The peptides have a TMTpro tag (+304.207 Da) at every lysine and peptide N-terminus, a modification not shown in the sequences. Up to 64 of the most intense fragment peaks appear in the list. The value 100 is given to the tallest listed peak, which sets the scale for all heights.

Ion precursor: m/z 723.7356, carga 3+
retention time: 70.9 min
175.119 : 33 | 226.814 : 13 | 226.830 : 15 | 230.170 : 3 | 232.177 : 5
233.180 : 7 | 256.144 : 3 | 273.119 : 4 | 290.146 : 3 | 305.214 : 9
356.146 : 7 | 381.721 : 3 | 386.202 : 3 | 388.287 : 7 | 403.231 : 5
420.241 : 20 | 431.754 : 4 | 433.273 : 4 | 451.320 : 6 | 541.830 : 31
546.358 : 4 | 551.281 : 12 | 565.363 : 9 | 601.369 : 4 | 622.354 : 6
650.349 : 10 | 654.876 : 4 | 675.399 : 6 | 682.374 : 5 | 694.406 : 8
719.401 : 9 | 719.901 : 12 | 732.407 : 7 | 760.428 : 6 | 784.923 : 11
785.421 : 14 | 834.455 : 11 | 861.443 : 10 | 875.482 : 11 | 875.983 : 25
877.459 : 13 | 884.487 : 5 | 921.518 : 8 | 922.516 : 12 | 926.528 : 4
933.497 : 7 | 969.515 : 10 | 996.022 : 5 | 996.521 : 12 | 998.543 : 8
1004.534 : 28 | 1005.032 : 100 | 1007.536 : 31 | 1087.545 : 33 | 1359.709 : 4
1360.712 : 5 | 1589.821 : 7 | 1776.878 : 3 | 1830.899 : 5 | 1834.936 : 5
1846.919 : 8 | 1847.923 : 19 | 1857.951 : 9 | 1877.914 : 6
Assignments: 175.119 = y1 +R, 290.146 = y2 +D, 403.231 = y3 +L, 601.369 = y5 +VV, 732.407 = y6 +M, 861.443 = y7 +E, 1087.545 = y9 +PE, 760.428 = y10(2+) +K, 875.482 = y12(2+) +MV, 420.241 = b1 +D, 551.281 = b2 +M, 650.349 = b3 +V, 541.830 = b4(2+) +K, 654.876 = b6(2+) +PE, 719.401 = b7(2+) +E, 784.923 = b8(2+) +M, 834.455 = b9(2+) +V, 273.119 = y2-17, 386.202 = y3-17, 622.354 = a3, 356.146 = PEE internal, 305.214 = intact tag, 719.901 = b7(2+) 13C, 785.421 = b8(2+) 13C
Peptide call: DMVKPEEMVVLDR, 0.99
Modifications: only the fixed ones; Calculated mass: 2168.1830 Da; Mass error: +0.9 ppm; Share of listed intensity explained: 39%; Backbone bonds with an ion: 11 of 12; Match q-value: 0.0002; Precursor neutral mass: 2168.185 Da

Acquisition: Digestion of the proteins employed trypsin. Spectrometer: Orbitrap Fusion Lumos.